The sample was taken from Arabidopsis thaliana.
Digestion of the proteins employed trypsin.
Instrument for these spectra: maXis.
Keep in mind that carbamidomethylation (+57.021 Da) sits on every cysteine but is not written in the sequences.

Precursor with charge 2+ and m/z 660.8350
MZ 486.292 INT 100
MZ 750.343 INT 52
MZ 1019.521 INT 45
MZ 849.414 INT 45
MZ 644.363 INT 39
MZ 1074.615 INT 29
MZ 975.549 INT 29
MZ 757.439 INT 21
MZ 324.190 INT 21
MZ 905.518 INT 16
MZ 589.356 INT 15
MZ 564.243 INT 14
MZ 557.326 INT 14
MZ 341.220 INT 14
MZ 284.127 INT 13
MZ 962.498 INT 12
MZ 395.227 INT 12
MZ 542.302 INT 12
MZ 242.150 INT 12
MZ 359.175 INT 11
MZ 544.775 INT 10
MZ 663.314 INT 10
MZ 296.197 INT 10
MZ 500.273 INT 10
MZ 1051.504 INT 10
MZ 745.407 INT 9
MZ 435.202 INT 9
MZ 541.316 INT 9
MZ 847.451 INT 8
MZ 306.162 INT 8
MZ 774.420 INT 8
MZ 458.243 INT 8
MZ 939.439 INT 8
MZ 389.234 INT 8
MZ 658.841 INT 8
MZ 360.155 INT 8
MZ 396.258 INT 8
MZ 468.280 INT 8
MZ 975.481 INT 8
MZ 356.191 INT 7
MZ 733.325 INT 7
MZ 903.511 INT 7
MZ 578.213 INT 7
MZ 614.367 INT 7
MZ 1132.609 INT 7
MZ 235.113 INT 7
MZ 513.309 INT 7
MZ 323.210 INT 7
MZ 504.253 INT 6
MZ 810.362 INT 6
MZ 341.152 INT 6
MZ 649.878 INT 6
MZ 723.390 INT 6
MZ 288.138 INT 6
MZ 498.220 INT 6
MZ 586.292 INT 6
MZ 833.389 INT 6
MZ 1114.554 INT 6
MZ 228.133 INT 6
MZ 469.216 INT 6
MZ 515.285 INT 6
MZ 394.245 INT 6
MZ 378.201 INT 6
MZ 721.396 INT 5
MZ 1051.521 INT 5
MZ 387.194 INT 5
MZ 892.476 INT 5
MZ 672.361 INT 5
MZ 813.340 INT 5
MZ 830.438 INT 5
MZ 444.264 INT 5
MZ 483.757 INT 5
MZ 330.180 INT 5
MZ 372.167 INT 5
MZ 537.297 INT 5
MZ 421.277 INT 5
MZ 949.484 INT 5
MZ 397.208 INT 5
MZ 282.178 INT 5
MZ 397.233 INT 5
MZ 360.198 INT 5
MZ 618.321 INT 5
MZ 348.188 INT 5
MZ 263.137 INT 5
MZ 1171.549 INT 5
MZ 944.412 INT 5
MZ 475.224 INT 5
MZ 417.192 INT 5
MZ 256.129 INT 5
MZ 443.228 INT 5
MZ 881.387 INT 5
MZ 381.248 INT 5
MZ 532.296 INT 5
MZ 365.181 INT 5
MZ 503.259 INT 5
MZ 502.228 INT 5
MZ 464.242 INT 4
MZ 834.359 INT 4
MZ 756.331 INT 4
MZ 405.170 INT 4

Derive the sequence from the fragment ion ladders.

A precursor at m/z 660.8350 with charge 2+ means a neutral mass of 1319.655 Da.

The y ladder begins at 19.018 (water plus a proton) and is read from the C-terminus:
y2 306.162: +287.144 = a gap, perhaps M + R, or T + W
y3 435.202: +129.040 = E
y4 564.243: +129.041 = E
y5 663.314: +99.071 = V
y6 750.343: +87.029 = S
y7 849.414: +99.071 = V
y8 962.498: +113.084 = L/I
y9 1019.521: +57.023 = G
y10 1132.609: +113.088 = L/I
Whole peptide (MH+) minus the last y ion: 188.05 = a gap, perhaps G + M

So far the sequence reads (188.05 Da)LGLVSVEE(287.144 Da), with masses in place of the unread parts. L = Leu or Ile.

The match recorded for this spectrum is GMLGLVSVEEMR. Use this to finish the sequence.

GM weighs 188.062, for the gap of 188.05.
MR weighs 287.142, for the gap of 287.144.
The whole peptide comes to 1319.658 Da, against 1319.655 measured.

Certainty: confident
Labelled peaks: y2 (306.162) | b4 (359.175) | y3-H2O (417.192) | y3 (435.202) | y4 (564.243) | y5 (663.314) | y6-NH3 (733.325) | y6 (750.343) | y7 (849.414) | y8 (962.498) | y9 (1019.521) | y10 (1132.609)